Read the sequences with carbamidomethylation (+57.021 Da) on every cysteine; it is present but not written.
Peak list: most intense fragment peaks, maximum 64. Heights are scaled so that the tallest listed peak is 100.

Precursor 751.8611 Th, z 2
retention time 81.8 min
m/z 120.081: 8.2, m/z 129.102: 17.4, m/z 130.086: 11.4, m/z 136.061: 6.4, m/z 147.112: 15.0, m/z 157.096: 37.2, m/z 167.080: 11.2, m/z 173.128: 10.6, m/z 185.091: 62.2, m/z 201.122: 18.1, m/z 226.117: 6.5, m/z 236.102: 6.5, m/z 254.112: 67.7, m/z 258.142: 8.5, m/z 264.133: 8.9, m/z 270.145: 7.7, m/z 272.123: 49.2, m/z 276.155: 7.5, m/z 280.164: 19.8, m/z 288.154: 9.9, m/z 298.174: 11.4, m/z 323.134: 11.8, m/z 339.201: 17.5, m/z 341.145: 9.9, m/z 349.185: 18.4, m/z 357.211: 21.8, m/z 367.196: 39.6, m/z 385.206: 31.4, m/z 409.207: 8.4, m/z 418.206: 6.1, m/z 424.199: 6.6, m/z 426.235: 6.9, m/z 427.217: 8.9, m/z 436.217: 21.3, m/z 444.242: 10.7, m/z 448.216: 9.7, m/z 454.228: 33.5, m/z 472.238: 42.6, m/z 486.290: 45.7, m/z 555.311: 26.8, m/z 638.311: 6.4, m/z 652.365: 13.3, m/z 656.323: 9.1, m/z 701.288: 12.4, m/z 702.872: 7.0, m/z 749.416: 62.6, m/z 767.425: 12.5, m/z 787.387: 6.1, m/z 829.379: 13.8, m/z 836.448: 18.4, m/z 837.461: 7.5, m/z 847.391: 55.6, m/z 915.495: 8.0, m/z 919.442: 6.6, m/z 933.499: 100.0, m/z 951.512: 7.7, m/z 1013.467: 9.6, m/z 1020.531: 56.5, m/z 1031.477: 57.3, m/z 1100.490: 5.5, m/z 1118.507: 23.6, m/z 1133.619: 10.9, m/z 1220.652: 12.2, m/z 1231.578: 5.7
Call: SPSLSPSPPS(ph)PIEK [0.50] / SPSLSPSPPS(ph)PLEK [0.50]
Leucine and isoleucine cannot be told apart here.
Explained peaks for the leading candidate:
129.102 → y1-H2O
130.086 → y1-NH3
147.112 → y1
157.096 → a2
167.080 → b2-H2O
173.128 → int(SL-CO)
185.091 → b2
201.122 → int(SL)
254.112 → b3-H2O
258.142 → y2-H2O
270.145 → int(SLS-H2O)
272.123 → b3
276.155 → y2
280.164 → int(PSL-H2O)
288.154 → int(SLS)
298.174 → int(PSL)
357.211 → a4
367.196 → b4-H2O
385.206 → b4
424.199 → y7++
444.242 → a5
454.228 → b5-H2O
472.238 → b5
486.290 → y4
555.311 → y5-H3PO4
638.311 → b7-H2O
652.365 → y6-H3PO4
656.323 → b7
701.288 → int(PPS(ph)PIE)
702.872 → p-H3PO4++
749.416 → y7-H3PO4
829.379 → y7-H2O
836.448 → y8-H3PO4
847.391 → y7
919.442 → b10-H3PO4
933.499 → y9-H3PO4
1013.467 → y9-H2O
1020.531 → y10-H3PO4
1031.477 → y9
1100.490 → y10-H2O
1118.507 → y10
1133.619 → y11-H3PO4
1220.652 → y12-H3PO4

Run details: Species listed for the study: Macaca mulatta and Rattus norvegicus. Experimental condition: material: dorsolateral prefrontal cortex; time: 7 years of age; age group: young; extract: heat-stable fraction, TiO2 phosphopeptide enrichment. The protein sample was treated with trypsin for digestion. Recorded on Q Exactive.